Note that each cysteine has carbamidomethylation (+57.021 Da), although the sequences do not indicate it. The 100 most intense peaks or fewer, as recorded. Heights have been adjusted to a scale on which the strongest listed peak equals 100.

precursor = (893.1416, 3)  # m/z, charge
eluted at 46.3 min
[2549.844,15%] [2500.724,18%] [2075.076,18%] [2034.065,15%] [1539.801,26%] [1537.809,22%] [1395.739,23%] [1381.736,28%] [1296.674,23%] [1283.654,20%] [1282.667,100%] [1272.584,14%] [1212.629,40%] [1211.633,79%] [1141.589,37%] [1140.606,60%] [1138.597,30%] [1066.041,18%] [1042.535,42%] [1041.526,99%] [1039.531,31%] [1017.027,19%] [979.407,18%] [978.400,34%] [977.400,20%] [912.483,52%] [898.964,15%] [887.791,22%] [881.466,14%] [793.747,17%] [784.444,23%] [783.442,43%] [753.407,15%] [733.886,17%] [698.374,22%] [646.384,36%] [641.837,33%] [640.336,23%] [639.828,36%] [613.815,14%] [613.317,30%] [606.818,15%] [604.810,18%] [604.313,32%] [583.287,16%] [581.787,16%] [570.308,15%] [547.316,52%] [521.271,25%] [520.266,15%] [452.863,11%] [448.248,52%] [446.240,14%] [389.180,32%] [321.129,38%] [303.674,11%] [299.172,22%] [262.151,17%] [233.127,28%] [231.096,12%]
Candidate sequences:
- LGQFLGHQSAVSAVAAVEEHVVSVSR - high, 99%
Modified residues: none
Error: +1.7 ppm
Share of listed intensity explained: 72%
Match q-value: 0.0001
Taxon: Homo sapiens
Measured neutral mass: 2676.403 Da
Order not shown by the fragments: L1-Q3, L5-H7, S9-A10, S23-V24, S25-R26
Marked peaks: 262.15 is y2, 299.17 is b3, 446.24 is b4, 448.25 is y4, 520.27 is b10++, 521.27 is y9++, 547.32 is y5, 604.31 is b12-H2O++, 604.81 is b12-H2O++ 13C, 613.32 is b12++, 613.82 is b12++ 13C, 639.83 is b13-H2O++, 641.84 is y12++, 646.38 is y6, 698.37 is b14++, 733.89 is b15++, 753.41 is b7, 783.44 is y7, 784.44 is y7 13C, 793.75 is y23+++, 881.47 is b8, 898.96 is y18++, 912.48 is y8, 1039.53 is b10, 1041.53 is y9, 1042.54 is y9 13C, 1066.04 is b21++, 1138.60 is b11, 1140.61 is y10, 1211.63 is y11, 1212.63 is y11 13C, 1282.67 is y12, 1296.67 is b13, 1381.74 is y13, 1395.74 is b14, 1537.81 is b16, 1539.80 is y15

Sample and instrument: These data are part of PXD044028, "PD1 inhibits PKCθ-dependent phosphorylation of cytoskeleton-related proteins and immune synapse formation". Species: Homo sapiens. The study asks which intracellular pathways PD1 engagement targets in primary human T cells, using phosphoproteomics and PKCθ co-immunoprecipitation. These runs are PKCθ immunoprecipitates from CD4 T cells triggered with TCR-stimulatory beads carrying PDL1 (PD1 triggering) or a control protein (TACI). Enzymatic digestion was performed using trypsin.